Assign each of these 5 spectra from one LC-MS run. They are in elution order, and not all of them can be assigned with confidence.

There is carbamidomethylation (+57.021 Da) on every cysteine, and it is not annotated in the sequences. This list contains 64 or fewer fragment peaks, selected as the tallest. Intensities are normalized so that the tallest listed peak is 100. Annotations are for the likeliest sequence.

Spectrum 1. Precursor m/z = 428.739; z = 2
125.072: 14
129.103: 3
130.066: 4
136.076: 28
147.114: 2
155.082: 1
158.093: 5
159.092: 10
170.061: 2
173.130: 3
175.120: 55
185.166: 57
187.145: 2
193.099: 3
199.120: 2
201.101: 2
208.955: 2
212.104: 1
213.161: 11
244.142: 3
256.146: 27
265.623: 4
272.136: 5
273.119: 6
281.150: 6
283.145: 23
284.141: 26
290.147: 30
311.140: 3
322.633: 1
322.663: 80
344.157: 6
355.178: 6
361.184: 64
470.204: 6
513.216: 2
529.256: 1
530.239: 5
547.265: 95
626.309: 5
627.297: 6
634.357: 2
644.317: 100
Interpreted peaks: 175.120 (y1 +R); 290.147 (y2 +D); 361.184 (y3 +A); 547.265 (y4 +W); 644.317 (y5 +P); 322.663 (y5^2); 213.161 (b2 +VL); 158.093 (y1-NH3); 272.136 (y2-H2O); 273.119 (y2-NH3); 344.157 (y3-NH3); 529.256 (y4-H2O); 530.239 (y4-NH3); 265.623 (y4-NH3^2); 626.309 (y5-H2O); 627.297 (y5-NH3); 185.166 (a2); 256.146 (int PW-CO); 284.141 (int PW); 355.178 (int PWA); 470.204 (int PWAD); 159.092 (immonium W)
Interpretation: VLPWADR
Conf.: 99%
Lower-ranked matches: none
PTMs: none; Bond coverage: 5 of 6; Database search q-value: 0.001; Species: Homo sapiens

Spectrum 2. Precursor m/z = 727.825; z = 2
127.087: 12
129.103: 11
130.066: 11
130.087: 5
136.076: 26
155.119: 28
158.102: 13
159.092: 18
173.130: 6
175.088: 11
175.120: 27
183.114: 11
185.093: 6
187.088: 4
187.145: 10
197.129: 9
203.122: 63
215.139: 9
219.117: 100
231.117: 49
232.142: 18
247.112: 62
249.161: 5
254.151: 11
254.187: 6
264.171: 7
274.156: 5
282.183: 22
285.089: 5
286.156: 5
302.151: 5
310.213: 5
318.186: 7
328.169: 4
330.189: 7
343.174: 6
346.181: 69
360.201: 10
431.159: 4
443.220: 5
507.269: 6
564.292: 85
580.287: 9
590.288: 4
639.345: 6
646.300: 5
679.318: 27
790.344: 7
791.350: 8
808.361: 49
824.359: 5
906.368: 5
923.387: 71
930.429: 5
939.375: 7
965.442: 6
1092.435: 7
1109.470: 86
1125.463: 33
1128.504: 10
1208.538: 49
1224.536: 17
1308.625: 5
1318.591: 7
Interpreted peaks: 175.120 (y1 +R); 232.142 (y2 +G); 360.201 (y3 +Q); 507.269 (y4 +F); 564.292 (y5 +G); 679.318 (y6 +D); 808.361 (y7 +E); 923.387 (y8 +D); 1109.470 (y9 +W); 1208.538 (y10 +V); 247.112 (b2 +M(+15.99)V); 346.181 (b3 +V); 343.174 (y3-NH3); 790.344 (y7-H2O); 906.368 (y8-NH3); 1092.435 (y9-NH3); 183.114 (b2-CH4SO); 282.183 (b3-CH4SO); 328.169 (b3-H2O); 219.117 (a2); 318.186 (a3); 286.156 (int VW); 431.159 (int WDE); 159.092 (immonium W)
Interpretation: M(+15.99)VVWDEDGFQGR
Conf.: 99%
Lower-ranked matches: none
PTMs: oxidation on M1; Bond coverage: 10 of 11; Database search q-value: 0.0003; Species: Homo sapiens

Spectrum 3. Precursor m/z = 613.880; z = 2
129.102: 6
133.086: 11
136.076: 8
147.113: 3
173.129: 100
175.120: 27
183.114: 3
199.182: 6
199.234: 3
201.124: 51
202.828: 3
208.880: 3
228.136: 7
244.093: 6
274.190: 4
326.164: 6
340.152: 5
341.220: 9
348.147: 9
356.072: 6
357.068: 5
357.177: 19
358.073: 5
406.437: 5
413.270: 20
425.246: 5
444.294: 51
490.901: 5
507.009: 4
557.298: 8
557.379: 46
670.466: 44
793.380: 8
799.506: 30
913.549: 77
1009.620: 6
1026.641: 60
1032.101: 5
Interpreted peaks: -
Interpretation: unknown

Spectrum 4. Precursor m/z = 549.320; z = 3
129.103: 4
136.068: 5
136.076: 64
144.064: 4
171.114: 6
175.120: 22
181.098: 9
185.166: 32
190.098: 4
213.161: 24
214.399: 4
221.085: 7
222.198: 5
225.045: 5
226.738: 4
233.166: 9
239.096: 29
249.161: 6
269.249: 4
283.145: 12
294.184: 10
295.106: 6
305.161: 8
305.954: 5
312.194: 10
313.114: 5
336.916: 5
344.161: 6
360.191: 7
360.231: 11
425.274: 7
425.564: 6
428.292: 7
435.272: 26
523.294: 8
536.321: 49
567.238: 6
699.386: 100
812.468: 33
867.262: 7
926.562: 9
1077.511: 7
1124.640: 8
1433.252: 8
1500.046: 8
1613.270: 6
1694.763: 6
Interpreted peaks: 175.120 (y1 +R); 435.272 (y3 +LF); 536.321 (y4 +T); 699.386 (y5 +Y); 812.468 (y6 +L); 213.161 (b2 +VL); 360.231 (b3 +F); 523.294 (b4 +Y); 305.161 (y2-NH3); 185.166 (a2); 294.184 (int PTL-H2O); 312.194 (int PTL); 136.076 (immonium Y)
Interpretation: VLFYPTLLYTLFR
Conf.: 99%
Lower-ranked matches: none
PTMs: none; Bond coverage: 8 of 12; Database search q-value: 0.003; Species: Homo sapiens

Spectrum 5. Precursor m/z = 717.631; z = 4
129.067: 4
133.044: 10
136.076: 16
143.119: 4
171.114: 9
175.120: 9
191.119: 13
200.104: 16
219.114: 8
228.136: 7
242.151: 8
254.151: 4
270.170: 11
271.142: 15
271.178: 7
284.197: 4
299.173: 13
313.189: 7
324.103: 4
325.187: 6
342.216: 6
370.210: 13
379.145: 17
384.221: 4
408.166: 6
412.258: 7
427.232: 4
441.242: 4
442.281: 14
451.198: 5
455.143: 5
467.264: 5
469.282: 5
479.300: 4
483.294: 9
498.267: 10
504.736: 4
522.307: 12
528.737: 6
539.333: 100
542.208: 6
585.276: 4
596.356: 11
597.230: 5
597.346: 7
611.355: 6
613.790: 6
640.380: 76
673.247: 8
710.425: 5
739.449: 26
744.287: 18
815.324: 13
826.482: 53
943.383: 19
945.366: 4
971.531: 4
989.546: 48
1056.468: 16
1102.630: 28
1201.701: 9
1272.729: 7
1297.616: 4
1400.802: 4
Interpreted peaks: 175.120 (y1 +R); 442.281 (y4 +PAV); 539.333 (y5 +P); 270.170 (y5^2); 640.380 (y6 +T); 739.449 (y7 +V); 826.482 (y8 +S); 989.546 (y9 +Y); 1102.630 (y10 +L); 1201.701 (y11 +V); 1272.729 (y12 +A); 1400.802 (y14 +GA); 219.114 (b2 +AF); 379.145 (b3 +C); 542.208 (b4 +Y); 673.247 (b5 +M); 744.287 (b6 +A); 815.324 (b7 +A); 943.383 (b8 +Q); 1056.468 (b9 +L); 1297.616 (b12 +LGA); 522.307 (y5-NH3); 971.531 (y9-H2O); 191.119 (a2); 129.067 (int GA); 143.119 (int LG-CO); 171.114 (int LG); 200.104 (int AQ); 228.136 (int GAV); 242.151 (int QL); 271.142 (int AAQ); 284.197 (int LLG); 299.173 (int GAVA); 313.189 (int AQL); 324.103 (int CY); 412.258 (int QLLG); 455.143 (int CYM); 133.044 (immonium C(cam)); 136.076 (immonium Y)
Interpretation: AFCYMAAQLLGAVAGAAVLYSVTPPAVR
Conf.: 99%
Lower-ranked matches: none
PTMs: only the fixed ones; Bond coverage: 20 of 27; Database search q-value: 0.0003; Species: Homo sapiens

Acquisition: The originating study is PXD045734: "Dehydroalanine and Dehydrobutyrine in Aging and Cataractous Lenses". The sample is from Homo sapiens. Lens regions homogenized and split into water-soluble, urea-soluble and urea-insoluble fractions; reduced, alkylated, trypsin-digested, STAGE-tip cleaned; nanoLC C18 90-min gradient, Q Exactive Plus, data-dependent HCD MS/MS. Recorded for this sample: material: lens fiber cells; extract: urea-insoluble fraction. Protein digestion was performed with trypsin. The fragments were produced by HCD.